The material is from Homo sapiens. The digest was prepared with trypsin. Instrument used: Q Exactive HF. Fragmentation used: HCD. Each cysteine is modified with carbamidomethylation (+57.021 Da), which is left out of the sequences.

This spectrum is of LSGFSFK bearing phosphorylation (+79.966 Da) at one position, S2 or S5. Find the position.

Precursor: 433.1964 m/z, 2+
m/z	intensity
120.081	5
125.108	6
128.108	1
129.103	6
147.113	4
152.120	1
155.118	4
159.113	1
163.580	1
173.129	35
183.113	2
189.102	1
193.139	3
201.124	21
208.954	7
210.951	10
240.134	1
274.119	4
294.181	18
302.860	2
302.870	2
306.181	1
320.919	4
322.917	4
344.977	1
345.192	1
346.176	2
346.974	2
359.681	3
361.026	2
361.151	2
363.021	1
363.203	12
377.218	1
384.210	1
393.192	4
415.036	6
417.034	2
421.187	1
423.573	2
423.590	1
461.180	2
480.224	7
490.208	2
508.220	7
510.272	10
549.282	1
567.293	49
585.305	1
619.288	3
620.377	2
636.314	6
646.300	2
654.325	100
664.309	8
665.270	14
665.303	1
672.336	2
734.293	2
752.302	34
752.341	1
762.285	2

The ions b2 at 201.124, y3 at 461.180 and y5 at 665.270 fit S5 and not S2. The peptide is LSGFS[Phospho]FK, with the modification on S5.

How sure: firm, 99%
Peak labels:
- 654.325: y6-H3PO4
- 567.293: y5-H3PO4
- 173.129: a2
- 752.302: y6
- 201.124: b2
- 294.181: y2
- 665.270: y5
- 363.203: y3-H3PO4
- 510.272: y4-H3PO4
- 129.103: y1-H2O
- 120.081: F immonium
- 147.113: y1
- 461.180: y3
- 734.293: y6-H2O
- 183.113: b2-H2O
- 240.134: b3-H2O
- 384.210: precursor-H3PO4²⁺